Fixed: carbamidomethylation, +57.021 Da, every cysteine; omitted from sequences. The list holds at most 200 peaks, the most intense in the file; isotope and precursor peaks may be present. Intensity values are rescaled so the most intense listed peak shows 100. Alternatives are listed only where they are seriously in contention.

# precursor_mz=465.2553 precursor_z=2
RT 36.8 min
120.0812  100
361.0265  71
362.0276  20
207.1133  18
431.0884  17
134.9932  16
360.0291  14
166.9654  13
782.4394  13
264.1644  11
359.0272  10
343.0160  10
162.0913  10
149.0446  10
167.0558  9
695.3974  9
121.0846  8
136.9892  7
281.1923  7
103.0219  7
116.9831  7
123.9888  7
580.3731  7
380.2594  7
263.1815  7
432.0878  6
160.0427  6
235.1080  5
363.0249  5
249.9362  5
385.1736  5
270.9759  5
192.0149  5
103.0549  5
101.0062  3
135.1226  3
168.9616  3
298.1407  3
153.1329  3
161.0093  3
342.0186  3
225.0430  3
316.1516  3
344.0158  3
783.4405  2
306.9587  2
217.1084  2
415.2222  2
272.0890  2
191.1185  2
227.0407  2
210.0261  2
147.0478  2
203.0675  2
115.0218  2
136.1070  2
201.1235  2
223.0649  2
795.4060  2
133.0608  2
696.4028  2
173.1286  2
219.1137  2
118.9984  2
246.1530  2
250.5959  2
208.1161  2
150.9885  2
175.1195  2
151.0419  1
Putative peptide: FSDSLVQK[+6.0201] - 99%
Formula: C35[13C]6H66N10O14 | Error: -0.1 ppm | Bonds covered: 6 of 7 | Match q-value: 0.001 | Organism: Mus musculus | Precursor neutral mass: 928.496 Da | Order not fixed by the main ion series: S4-L5
Assigned peaks: 120.0812 [imm(F)], 121.0846 [imm(F) isotope], 135.1226 [y1-H2O], 136.1070 [y1-NH3], 153.1329 [y1], 207.1133 [a2], 208.1161 [a2 isotope], 235.1080 [b2], 263.1815 [y2-H2O], 264.1644 [y2-NH3], 281.1923 [y2], 298.1407 [int DSL-H2O], 316.1516 [int DSL], 380.2594 [y3], 580.3731 [y5], 695.3974 [y6], 696.4028 [y6 isotope], 782.4394 [y7], 783.4405 [y7 isotope]

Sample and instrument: The sample comes from Mus musculus. The sample was digested using trypsin. Which instrument and fragmentation? LTQ Orbitrap Velos and HCD.